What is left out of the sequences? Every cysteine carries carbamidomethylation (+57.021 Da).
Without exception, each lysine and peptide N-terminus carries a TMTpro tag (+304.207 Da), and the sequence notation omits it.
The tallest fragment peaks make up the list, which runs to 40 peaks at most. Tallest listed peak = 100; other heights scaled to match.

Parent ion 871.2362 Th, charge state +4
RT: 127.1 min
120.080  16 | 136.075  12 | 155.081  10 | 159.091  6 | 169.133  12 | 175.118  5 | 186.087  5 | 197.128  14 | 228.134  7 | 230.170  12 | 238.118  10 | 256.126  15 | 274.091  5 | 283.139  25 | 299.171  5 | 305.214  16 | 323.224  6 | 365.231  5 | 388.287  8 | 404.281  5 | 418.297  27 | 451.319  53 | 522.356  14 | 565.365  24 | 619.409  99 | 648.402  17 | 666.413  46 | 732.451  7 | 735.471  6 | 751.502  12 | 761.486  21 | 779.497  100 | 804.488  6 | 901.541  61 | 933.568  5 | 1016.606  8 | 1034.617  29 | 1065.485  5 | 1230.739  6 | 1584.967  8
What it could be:
* LFTLPGTPVFSYGDELGLQGALPGQPAK - strong, 90%
Modifications: only the fixed ones
Elemental formula: C150[13C]14H255N33[15N]4O45
Precursor error: +0.1 ppm
Bonds covered: 12 of 27
Species: Mus musculus
Neutral mass: 3480.916 Da
Fragment matches:
- 451.32: y1
- 522.36: y2
- 619.41: y3
- 804.49: y5
- 901.54: y6
- 418.30: b1
- 565.37: b2
- 666.41: b3
- 779.50: b4
- 933.57: b6
- 1034.62: b7
- 1230.74: b9
- 648.40: b3-H2O
- 761.49: b4-H2O
- 1016.61: b7-H2O
- 751.50: a4
- 155.08: internal-PG
- 169.13: internal-PV-CO
- 186.09: internal-QG
- 197.13: internal-PV
- 238.12: internal-PGT-H2O
- 256.13: internal-PGT
- 283.14: internal-PGQ
- 299.17: internal-GLQ
- 120.08: F immonium
- 136.08: Y immonium
- 305.21: whole tag

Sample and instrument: Derived from Mus musculus. Experimental condition: material: chondrocytes; extract: total protein (unenriched); fraction: 09. Protease: trypsin. MS instrument: Orbitrap Fusion Lumos.